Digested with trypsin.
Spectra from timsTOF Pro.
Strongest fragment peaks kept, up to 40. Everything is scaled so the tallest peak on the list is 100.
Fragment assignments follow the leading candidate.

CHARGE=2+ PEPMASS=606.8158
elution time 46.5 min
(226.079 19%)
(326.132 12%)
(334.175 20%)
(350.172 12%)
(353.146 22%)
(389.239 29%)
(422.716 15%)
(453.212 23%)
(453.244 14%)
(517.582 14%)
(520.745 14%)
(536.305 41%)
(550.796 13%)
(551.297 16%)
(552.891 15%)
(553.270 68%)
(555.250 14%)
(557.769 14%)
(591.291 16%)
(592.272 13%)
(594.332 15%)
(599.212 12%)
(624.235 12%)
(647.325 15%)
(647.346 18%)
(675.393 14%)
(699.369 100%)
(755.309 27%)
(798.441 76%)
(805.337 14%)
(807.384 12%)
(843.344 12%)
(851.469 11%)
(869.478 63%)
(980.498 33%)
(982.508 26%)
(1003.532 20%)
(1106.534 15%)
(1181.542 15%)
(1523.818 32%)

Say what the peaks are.
334.175	int AVY
389.239	y3
536.305	y4
699.369	y5
798.441	y6
851.469	y7-H2O
869.478	y7
980.498	y8-NH3

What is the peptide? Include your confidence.
TNQAVYFLEK
Probability: 99%
Competing matches: none